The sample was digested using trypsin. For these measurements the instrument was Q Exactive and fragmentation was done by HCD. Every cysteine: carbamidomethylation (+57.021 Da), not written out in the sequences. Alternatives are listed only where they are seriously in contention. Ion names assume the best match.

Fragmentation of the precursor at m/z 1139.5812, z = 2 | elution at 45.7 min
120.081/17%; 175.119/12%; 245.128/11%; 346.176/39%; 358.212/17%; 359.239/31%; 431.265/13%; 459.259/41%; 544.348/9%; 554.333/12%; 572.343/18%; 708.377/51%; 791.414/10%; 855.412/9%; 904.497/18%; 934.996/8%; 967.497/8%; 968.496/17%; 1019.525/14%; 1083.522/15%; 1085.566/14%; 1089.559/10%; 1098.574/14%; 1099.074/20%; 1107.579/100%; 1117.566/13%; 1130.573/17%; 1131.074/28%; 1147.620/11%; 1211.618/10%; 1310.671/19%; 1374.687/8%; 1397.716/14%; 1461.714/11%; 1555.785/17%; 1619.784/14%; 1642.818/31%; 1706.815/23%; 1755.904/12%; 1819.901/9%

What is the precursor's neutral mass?
Take the m/z, subtract 1.00728, multiply what remains by 2, and you get 2277.148 Da.

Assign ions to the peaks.
120.08 is imm F; 175.12 is y_1; 245.13 is int(PF); 346.18 is b_3; 358.21 is int(PFL); 359.24 is y_3; 431.27 is a_4; 459.26 is b_4; 544.35 is a_5; 554.33 is b_5-H2O; 572.34 is b_5; 708.38 is y_6; 791.41 is y_7-CH4SO; 855.41 is y_7; 904.50 is y_8-CH4SO; 968.50 is y_8; 1019.53 is y_9-CH4SO; 1083.52 is y_9; 1107.58 is precursor-CH4SO(2+); 1130.57 is precursor-H2O(2+); 1131.07 is precursor-NH3(2+); 1147.62 is y_10-CH4SO; 1211.62 is y_10; 1310.67 is b_12; 1374.69 is y_11; 1397.72 is y_12-CH4SO; 1461.71 is y_12; 1555.79 is y_14-CH4SO; 1619.78 is y_14; 1642.82 is y_15-CH4SO; 1706.82 is y_15; 1755.90 is y_16-CH4SO; 1819.90 is y_16

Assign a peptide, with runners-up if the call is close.
TPFLLSGTSYKDLM(ox)PHDLAR
Match confidence: 99%
Not ruled out: n/a

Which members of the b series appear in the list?
b3, b4, b5 and b12.